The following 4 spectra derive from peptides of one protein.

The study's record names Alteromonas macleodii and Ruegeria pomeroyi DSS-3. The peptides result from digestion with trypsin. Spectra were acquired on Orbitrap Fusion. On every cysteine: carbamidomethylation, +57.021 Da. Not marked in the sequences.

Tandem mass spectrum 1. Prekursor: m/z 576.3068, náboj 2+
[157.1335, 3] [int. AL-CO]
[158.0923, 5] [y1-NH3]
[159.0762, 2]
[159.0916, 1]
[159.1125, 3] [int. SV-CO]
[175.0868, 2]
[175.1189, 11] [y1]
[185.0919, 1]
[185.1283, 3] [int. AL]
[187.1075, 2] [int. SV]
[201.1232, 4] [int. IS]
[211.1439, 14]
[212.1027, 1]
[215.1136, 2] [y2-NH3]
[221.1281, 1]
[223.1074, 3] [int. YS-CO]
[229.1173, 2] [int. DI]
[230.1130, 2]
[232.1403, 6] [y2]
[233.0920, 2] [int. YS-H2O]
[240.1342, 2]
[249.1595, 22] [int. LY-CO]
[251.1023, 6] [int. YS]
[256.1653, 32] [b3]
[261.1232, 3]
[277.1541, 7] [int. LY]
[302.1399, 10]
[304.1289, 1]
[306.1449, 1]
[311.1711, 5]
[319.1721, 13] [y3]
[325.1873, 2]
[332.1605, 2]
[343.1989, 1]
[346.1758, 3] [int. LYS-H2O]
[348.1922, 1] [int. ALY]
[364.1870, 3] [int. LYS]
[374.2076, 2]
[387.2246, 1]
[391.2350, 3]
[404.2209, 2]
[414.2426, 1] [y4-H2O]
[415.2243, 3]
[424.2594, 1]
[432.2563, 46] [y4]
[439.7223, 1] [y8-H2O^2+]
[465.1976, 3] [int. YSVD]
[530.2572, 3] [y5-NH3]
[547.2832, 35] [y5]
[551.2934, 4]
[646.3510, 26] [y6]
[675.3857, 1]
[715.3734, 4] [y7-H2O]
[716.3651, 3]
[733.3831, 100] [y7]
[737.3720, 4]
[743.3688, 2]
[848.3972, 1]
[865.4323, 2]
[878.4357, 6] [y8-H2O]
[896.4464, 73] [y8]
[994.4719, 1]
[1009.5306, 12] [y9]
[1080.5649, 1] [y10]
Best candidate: AALYSVDISGR (confident, 99%)

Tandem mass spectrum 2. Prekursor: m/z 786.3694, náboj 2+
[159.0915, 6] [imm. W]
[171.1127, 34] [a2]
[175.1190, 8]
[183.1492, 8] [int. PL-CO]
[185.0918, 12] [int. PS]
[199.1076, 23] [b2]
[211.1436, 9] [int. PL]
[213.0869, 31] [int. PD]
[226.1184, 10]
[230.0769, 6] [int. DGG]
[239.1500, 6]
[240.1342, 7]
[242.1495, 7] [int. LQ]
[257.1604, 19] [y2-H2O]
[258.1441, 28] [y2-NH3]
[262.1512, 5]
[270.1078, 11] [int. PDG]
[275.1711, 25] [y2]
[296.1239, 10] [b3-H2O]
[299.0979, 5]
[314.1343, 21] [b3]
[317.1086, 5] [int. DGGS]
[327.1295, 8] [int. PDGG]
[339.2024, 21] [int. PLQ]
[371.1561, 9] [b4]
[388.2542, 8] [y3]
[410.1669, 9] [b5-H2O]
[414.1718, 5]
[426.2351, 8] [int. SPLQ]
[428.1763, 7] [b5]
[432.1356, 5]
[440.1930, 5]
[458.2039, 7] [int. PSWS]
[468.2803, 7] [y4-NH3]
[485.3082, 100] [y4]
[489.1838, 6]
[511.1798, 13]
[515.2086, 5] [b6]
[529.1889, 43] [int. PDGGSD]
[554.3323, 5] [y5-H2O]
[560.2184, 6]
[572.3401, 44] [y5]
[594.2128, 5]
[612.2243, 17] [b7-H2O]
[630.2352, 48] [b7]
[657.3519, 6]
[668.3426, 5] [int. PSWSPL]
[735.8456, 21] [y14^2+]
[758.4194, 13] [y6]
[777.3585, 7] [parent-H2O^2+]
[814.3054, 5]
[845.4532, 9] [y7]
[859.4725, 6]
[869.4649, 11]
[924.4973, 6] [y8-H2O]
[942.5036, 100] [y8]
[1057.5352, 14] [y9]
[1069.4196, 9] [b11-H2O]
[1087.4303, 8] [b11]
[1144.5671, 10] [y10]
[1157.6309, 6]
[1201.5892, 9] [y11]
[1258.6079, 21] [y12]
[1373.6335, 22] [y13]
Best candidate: TPDGGSDPSWSPLQK (confident, 99%)

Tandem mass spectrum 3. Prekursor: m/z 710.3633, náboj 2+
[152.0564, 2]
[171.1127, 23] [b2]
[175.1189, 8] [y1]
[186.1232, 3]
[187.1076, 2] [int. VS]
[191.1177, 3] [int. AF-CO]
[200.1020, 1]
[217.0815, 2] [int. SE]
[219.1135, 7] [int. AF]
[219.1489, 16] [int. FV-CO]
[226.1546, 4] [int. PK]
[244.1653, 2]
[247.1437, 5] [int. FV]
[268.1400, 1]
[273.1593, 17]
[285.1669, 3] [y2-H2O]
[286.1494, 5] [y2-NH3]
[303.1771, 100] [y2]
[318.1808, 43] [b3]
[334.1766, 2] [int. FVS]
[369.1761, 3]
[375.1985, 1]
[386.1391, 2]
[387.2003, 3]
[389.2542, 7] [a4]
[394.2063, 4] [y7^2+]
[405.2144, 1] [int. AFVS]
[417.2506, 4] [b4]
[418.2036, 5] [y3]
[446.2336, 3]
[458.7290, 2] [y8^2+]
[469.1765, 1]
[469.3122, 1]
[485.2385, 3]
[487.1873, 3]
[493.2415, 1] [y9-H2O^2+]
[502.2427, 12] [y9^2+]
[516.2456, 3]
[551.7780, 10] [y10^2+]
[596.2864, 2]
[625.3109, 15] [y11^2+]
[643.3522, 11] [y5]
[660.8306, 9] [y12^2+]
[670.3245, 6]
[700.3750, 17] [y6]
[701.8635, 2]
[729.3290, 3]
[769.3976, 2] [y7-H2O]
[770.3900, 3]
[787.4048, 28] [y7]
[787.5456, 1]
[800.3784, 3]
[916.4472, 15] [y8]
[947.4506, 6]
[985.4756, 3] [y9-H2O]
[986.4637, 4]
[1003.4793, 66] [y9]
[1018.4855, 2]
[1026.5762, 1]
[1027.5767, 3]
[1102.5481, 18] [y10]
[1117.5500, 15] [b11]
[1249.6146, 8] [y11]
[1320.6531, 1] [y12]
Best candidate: VAFVSESGPKDQR (confident, 99%)

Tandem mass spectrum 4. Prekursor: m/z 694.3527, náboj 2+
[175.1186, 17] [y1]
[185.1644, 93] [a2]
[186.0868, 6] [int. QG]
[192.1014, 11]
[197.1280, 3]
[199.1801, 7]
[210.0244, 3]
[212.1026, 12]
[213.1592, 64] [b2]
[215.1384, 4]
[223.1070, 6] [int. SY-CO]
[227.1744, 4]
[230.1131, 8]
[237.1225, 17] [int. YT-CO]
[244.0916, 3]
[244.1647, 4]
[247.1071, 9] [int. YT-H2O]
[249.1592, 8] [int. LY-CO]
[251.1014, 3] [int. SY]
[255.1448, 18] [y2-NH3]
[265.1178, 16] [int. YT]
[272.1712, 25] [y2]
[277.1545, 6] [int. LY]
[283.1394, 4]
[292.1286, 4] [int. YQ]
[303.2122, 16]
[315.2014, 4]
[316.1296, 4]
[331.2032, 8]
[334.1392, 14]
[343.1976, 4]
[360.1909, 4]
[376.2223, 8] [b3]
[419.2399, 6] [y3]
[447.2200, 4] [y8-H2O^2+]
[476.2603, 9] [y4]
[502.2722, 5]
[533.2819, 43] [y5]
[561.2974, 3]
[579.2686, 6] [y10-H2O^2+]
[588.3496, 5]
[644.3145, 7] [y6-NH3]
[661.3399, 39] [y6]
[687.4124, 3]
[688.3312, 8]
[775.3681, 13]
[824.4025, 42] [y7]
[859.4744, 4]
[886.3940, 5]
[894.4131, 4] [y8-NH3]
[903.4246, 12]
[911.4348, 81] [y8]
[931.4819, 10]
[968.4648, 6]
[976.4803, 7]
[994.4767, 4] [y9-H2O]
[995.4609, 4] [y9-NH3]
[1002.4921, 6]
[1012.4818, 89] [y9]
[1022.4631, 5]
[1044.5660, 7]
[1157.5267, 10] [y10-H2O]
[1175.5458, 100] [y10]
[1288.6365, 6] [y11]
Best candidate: VLYTSYQGGFPR (confident, 99%)
Probable second peptide in the scan: ASALLDEVGLDKR (2+), giving b3 230.1131, y2 303.2122, b4 343.1976, y5 588.3496, y6 687.4124, y8 931.4819, y9 1044.5660

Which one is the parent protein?
Tol-Pal system protein TolB (tolB, Q5LNU4, Ruegeria pomeroyi).

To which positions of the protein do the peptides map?
VAFVSESGPKDQR (171-183), VLYTSYQGGFPR (219-230), AALYSVDISGR (408-418), TPDGGSDPSWSPLQK (425-439).

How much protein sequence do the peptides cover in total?
The sequence coverage is 51 of 439 residues, equal to 12%.